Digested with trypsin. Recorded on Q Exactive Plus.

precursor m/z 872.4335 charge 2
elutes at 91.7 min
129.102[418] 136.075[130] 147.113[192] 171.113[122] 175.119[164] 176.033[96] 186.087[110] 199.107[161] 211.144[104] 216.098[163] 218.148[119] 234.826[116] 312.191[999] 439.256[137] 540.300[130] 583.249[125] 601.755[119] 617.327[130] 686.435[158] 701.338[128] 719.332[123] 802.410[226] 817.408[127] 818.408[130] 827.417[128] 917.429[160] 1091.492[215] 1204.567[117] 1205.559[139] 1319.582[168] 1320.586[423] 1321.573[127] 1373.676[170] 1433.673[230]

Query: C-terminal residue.
It is lysine (K).

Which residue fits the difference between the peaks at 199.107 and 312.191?
The spacing of 113.084 matches leucine or isoleucine (L/I), whose residue mass is 113.084.

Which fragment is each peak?
312.191 [b3], 129.102 [y1-H2O], 802.410 [y8], 1091.492 [y10], 147.113 [y1], 1319.582 [y12], 199.107 [b2], 917.429 [y9], 439.256 [int. PLID], 617.327 [y6], 540.300 [b5], 827.417 [b7], 171.113 [a2], 218.148 [y2], 1204.567 [y11], 186.087 [int. GQ], 211.144 [int. PL]

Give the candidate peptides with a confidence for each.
{"TPLIDLC(+71.04)DGQAEQAAK": 0.90}

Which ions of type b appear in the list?
b2, b3, b5 and b7.